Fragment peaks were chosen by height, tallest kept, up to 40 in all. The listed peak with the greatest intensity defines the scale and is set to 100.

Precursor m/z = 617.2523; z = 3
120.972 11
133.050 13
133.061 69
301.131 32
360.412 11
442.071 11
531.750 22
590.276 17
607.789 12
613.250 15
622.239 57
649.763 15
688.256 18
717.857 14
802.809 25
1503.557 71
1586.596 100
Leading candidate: VQHC(+57.02)HYC(+57.02)GGSGMETIN
Match confidence: highly likely, 90%
Molecular formula: C74H112N24O26S3
Precursor mass error: +0.5 ppm
Share of listed intensity explained: 69%
Bond coverage: 4 of 15
From protein: DnaJ homolog subfamily A member 3, mitochondrial (DNAJA3, Q96EY1)
Residues: 250-265
Organism: Homo sapiens
Neutral mass: 1848.735 Da
Residues the ladder does not order: V1-G11, M12-E13
Peak labels:
ion	m/z
y1	133.061
int(HY)	301.131
b11²⁺	622.239
b14²⁺	802.809
b13	1503.557
b14-H2O	1586.596

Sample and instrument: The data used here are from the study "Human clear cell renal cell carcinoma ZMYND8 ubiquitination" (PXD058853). The biological material was derived from Homo sapiens. Sample details: strain: HEK293T; material: cell lysate immunoprecipitate; genotype: overexpression of tagged ZMYND8, ubiquitin and SPOP. Proteins were subjected to digestion with trypsin. Run on LTQ Orbitrap Elite. Fragment peaks have been charge-reduced to 1+ wherever their charge could be determined.